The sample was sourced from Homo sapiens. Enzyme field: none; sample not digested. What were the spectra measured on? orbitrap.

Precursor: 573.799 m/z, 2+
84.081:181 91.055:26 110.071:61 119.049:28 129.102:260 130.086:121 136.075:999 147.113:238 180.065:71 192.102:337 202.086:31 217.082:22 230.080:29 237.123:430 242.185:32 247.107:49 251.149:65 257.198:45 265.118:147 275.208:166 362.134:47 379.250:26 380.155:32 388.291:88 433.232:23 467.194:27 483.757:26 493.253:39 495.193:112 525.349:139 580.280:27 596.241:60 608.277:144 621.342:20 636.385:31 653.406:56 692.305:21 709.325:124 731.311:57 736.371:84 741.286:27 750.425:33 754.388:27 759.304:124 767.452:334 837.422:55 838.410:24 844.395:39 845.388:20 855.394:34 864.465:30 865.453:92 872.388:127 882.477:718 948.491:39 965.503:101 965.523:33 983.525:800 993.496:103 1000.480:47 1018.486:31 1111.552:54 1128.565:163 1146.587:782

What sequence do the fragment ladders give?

The precursor has m/z 573.799 and charge 2+, which gives a neutral mass of 1145.583 Da.

y-ion ladder, read starting at the C-terminus, from H2O plus a proton (19.018):
y1 147.113: +128.095 = K
y2 275.208: +128.095 = K
y3 388.291: +113.083 = L/I
y4 525.349: +137.058 = H
y5 653.406: +128.057 = Q
y6 767.452: +114.046 = N
y7 882.477: +115.025 = D
y8 983.525: +101.048 = T
MH+ minus the last y ion: 163.07 = Y

b series (read from the N-terminus; start 1.007, a proton):
b2 265.118: +264.111 = possibly T + Y
b? 759.304: +494.186 = an unread stretch
b? 872.388: +113.084 = L/I
b? 1000.480: +128.092 = K
The gap from the last b ion to the whole peptide (MH+, less water) is 128.10, which corresponds to K

The match is the peptide YTDNQHLKK. Its calculated mass is 1145.583 Da. Note that the steps do not separate L from I.

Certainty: 99%
Fragment ions:
84.08  K-NH3 immonium
110.07  H immonium
129.10  y1-H2O
130.09  y1-NH3
136.08  Y immonium
147.11  y1
217.08  internal-TD
237.12  a2
242.19  internal-LK
247.11  b2-H2O
251.15  internal-HL
257.20  y2-H2O
265.12  b2
275.21  y2
362.13  b3-H2O
380.16  b6++
388.29  y3
433.23  y7-NH3++
483.76  y8-NH3++
493.25  internal-NQHL
495.19  internal-DNQH
525.35  y4
636.39  y5-NH3
653.41  y5
731.31  a6
741.29  b6-H2O
750.43  y6-NH3
759.30  b6
767.45  y6
844.40  a7
864.47  y7-H2O
865.45  y7-NH3
872.39  b7
882.48  y7
965.52  y8-H2O
983.53  y8
1000.48  b8
1146.59  precursor